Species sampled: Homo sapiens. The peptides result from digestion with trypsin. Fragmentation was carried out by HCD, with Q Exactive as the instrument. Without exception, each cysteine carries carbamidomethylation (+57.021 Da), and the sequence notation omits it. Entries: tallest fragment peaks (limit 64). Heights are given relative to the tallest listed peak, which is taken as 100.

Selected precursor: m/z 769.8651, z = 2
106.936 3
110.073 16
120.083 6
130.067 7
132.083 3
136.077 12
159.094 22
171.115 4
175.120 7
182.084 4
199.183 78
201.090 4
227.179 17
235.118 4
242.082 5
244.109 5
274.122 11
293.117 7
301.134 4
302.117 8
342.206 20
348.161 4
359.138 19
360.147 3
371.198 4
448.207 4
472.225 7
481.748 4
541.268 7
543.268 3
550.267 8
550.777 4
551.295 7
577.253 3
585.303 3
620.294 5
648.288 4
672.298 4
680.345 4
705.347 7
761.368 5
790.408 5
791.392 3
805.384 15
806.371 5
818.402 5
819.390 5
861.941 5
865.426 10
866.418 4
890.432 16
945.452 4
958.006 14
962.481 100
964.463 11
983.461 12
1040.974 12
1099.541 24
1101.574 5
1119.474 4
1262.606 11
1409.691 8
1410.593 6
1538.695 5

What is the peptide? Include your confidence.
EFYHPGQEYNVR
Reliability: 99%

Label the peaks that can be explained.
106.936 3 ?
110.073 16 immonium H
120.083 6 immonium F
130.067 7 ?
132.083 3 ?
136.077 12 immonium Y
159.094 22 ?
171.115 4 ?
175.120 7 y1
182.084 4 ?
199.183 78 ?
201.090 4 ?
227.179 17 ?
235.118 4 ?
242.082 5 ?
244.109 5 ?
274.122 11 ?
293.117 7 ?
301.134 4 ?
302.117 8 ?
342.206 20 ?
348.161 4 ?
359.138 19 ?
360.147 3 ?
371.198 4 ?
448.207 4 FYH internal
472.225 7 ?
481.748 4 y8++
541.268 7 y9-H2O++
543.268 3 ?
550.267 8 ?
550.777 4 ?
551.295 7 y4
577.253 3 b4
585.303 3 ?
620.294 5 ?
648.288 4 ?
672.298 4 ?
680.345 4 y5
705.347 7 y11++
761.368 5 ?
790.408 5 ?
791.392 3 ?
805.384 15 ?
806.371 5 ?
818.402 5 ?
819.390 5 ?
861.941 5 ?
865.426 10 y7
866.418 4 ?
890.432 16 ?
945.452 4 y8-NH3
958.006 14 ?
962.481 100 y8
964.463 11 ?
983.461 12 ?
1040.974 12 ?
1099.541 24 y9
1101.574 5 ?
1119.474 4 ?
1262.606 11 y10
1409.691 8 ?
1410.593 6 ?
1538.695 5 ?

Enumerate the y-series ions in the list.
y1, y4, y5, y7, y8, y9, y10 and y11.